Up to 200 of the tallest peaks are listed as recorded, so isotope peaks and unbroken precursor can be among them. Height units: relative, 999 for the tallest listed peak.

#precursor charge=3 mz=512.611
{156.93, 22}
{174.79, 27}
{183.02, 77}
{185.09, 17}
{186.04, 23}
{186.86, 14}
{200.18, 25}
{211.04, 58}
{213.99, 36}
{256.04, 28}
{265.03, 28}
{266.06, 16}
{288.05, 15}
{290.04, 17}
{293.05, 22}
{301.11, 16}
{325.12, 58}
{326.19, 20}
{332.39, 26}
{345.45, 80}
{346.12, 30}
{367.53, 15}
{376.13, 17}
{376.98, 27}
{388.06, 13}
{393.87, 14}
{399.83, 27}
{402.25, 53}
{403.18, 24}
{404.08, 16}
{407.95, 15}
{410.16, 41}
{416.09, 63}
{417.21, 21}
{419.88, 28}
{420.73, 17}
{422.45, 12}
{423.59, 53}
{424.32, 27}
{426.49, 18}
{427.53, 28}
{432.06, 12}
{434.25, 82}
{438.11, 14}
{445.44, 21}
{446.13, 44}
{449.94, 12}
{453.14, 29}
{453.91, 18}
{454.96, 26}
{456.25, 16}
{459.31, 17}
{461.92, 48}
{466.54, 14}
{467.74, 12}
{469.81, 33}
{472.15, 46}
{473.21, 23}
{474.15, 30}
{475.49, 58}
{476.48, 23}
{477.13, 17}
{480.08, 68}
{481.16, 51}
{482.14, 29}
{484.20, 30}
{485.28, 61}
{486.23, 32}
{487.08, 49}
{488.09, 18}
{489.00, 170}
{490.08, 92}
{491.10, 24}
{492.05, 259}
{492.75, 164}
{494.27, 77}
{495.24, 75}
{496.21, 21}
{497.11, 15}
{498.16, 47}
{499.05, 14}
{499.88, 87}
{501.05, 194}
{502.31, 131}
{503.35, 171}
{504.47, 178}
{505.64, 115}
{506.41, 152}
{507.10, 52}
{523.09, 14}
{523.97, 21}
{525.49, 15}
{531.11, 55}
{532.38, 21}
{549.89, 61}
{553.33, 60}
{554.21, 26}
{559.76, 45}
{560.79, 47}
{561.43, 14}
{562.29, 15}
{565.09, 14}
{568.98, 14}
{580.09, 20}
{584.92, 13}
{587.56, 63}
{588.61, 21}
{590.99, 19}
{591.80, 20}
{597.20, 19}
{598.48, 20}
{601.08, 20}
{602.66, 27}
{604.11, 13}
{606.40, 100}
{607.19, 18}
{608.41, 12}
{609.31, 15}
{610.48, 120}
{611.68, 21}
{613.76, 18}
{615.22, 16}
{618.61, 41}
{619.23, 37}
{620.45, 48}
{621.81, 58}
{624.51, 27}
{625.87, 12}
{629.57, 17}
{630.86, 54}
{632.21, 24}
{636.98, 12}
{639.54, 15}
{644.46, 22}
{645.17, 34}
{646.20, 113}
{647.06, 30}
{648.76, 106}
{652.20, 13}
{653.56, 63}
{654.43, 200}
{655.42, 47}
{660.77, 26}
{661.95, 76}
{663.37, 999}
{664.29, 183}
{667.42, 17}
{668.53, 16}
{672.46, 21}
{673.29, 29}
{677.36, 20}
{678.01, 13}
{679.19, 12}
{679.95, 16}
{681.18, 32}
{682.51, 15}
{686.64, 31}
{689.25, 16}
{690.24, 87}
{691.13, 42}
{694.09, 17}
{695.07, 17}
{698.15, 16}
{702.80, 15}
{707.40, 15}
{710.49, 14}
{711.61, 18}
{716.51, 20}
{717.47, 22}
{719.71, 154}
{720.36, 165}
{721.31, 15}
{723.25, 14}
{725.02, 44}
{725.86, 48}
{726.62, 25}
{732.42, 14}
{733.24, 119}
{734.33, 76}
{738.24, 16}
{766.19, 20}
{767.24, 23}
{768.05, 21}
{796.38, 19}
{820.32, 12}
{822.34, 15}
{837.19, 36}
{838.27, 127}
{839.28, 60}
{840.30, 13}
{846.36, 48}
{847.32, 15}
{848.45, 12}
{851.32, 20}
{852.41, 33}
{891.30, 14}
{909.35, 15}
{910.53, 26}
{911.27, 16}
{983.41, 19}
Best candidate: PLNIDHLSDDKLR
Certainty: firm, 99%
Modifications: none; Chemical formula: C66H110N20O22; Theoretical neutral mass: 1534.8104 Da; Bonds covered: 8 of 12; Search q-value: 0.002; Neutral mass: 1534.811 Da; Order taken from the database: I4-D5, D10-R13
Assigned peaks: 646.20 y5 | 733.24 y6 +S | 846.36 y7 +L | 492.05 y8++ +H | 606.40 y10++ +ID | 663.37 y11++ +N | 720.36 y12++ +L | 211.04 b2 +PL | 325.12 b3 +N | 690.24 b6 +IDH | 345.45 b6++ | 503.35 b9++ +LSD | 654.43 y11-H2O++ | 647.06 y5 isotope | 691.13 b6 isotope | 847.32 y7 isotope

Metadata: Peptides were generated by digestion with trypsin. The experiment used CID for fragmentation. MS2 resolution: low (0.5 m/z tolerance).